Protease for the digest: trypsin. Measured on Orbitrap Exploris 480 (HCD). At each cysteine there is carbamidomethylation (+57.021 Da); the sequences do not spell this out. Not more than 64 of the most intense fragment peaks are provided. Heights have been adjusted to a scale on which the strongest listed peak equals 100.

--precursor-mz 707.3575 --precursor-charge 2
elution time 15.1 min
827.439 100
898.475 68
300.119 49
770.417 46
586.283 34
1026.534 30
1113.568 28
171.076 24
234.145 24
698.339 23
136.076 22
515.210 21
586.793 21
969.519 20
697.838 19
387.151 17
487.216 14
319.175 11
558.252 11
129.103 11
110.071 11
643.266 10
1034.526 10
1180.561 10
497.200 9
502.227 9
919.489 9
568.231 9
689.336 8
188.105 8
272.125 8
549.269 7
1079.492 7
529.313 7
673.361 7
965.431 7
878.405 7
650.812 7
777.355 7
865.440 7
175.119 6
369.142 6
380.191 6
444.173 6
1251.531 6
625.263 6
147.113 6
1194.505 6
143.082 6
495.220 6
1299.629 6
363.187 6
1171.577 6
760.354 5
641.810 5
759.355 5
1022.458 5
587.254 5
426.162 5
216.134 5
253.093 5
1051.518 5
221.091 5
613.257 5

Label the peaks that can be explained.
Imm-H at 110.07; y1-H2O at 129.10; y1 at 147.11; y2-H2O at 216.13; y2 at 234.15; y3 at 363.19; b3 at 380.19; b4 at 495.22; y4 at 549.27; EIWE internal at 558.25; y9++ at 586.28; y10-H2O++ at 641.81; y10++ at 650.81; parent-H2O++ at 698.34; b7 at 865.44; y7 at 919.49; y8 at 1034.53; b8 at 1051.52; y9 at 1171.58; b9 at 1180.56

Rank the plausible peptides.
1. LEHDKEIWESK (99%)

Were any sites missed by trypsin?
1 altogether: after K5.

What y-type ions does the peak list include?
y1, y2, y3, y4, y7, y8, y9 and y10.

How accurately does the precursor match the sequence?
We calculate m/z 707.3541, so the error is +4.8 ppm.

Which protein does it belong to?
Golgb1 protein (Golgb1, B2RWW2), residues 2245 to 2255.